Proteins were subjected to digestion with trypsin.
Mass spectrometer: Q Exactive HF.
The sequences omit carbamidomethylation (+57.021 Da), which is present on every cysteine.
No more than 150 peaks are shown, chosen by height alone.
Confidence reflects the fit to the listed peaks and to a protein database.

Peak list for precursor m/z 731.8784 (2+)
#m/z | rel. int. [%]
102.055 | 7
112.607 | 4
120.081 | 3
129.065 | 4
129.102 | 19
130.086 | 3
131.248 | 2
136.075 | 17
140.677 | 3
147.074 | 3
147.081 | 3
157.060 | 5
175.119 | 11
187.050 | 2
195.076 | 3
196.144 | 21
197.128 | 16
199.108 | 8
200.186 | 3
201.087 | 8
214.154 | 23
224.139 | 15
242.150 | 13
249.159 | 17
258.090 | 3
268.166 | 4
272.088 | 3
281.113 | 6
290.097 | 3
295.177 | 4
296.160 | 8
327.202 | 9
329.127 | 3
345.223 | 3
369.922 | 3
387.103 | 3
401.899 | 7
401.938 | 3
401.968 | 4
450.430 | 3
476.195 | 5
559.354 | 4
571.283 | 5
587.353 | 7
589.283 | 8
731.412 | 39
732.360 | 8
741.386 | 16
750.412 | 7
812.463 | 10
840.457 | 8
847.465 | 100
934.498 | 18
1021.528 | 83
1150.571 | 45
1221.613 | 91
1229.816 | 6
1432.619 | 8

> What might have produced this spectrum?
QLAESSPYLEAVR
Conf.: 99%

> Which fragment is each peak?
imm E at 102.055; imm Y at 136.075; y1 at 175.119; int AE at 201.087; a2 at 214.154; b2-H2O at 224.139; b2 at 242.150; b3-H2O at 295.177; b3-NH3 at 296.160; y3 at 345.223; y5 at 587.353; y6 at 750.412; y7 at 847.465; y8 at 934.498; y9 at 1021.528; y10 at 1150.571; y11 at 1221.613

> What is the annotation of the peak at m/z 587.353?
What appears at m/z 587.353 is y5, namely the last 5 residues (LEAVR), charge 1+.